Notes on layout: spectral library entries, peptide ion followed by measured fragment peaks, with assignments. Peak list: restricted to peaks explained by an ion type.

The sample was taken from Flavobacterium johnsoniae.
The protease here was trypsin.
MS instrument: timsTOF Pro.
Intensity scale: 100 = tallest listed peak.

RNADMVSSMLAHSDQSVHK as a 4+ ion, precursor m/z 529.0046
271.149;8 [b2]
314.193;8 [a3]
457.215;80 [b4]
504.740;9 [y9 2+]
560.263;8 [a5]
561.290;12 [y10 2+]
588.257;100 [b5]
670.327;26 [y12 2+]
687.326;20 [b6]
696.328;12 [y6-NH3]
705.338;12 [y13-NH3 2+]
713.363;6 [y6]
713.834;13 [y13 2+]
754.368;8 [y14-H2O 2+]
763.374;15 [y14 2+]
800.400;9 [y7]
937.449;16 [y8]
990.464;12 [y9-H2O]
1008.489;13 [y9]
Estimated confidence: very strong